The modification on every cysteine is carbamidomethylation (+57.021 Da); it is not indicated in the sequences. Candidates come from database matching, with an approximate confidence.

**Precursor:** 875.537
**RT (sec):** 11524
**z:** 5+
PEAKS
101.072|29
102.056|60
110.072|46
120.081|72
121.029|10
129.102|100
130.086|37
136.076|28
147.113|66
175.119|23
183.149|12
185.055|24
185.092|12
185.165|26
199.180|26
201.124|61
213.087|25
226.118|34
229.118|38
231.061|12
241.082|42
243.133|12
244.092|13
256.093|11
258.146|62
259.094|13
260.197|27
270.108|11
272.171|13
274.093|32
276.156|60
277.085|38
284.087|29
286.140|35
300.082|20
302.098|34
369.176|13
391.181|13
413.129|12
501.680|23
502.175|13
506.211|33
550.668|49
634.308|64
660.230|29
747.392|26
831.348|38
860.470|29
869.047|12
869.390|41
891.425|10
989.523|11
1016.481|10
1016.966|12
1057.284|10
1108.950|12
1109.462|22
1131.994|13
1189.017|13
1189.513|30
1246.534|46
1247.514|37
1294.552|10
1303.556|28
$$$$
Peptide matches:
1) M(+15.99)ES(+79.97)EGGADDS(+79.97)AEEGDLLDDDDNEDRGDDQLELIKDDEK (90%)
PTMs: oxidation on M1, phosphorylation on S3 and phosphorylation on S10 | Chemical formula: C165H259N45O88P2S | Calculated mass: 4372.6371 Da | Bonds covered: 13 of 37 | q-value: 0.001 | Precursor neutral mass: 4372.649 Da | Stretches of unproven order: M1-E2, S3-L16, N22-L30
Fragment assignments:
101.072  imm(Q)
102.056  imm(E)
129.102  y(1)-H2O+
130.086  y(1)-NH3+
147.113  y(1)+
213.087  b(2)-CH4SO+
244.092  int. EGG
258.146  y(2)-H2O+
276.156  y(2)+
277.085  b(2)+
286.140  int. GDL
302.098  int. ADD
391.181  y(3)+
506.211  y(4)+
634.308  y(5)+
660.230  b(7)-H3PO4+
747.392  y(6)+
831.348  y(21)+++
860.470  y(7)+
869.047  y(22)+++
989.523  y(8)+
1016.481  y(17)++
1057.284  b(10)-H3PO4+
1189.017  y(20)++
1189.513  y(20)++ 13C
1246.534  y(21)++
1294.552  y(22)-NH3++

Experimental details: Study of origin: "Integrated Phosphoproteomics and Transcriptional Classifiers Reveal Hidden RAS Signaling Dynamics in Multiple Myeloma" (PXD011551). The sample was obtained from Homo sapiens. Protease: trypsin. Instrument = Q Exactive Plus; fragmentation = HCD.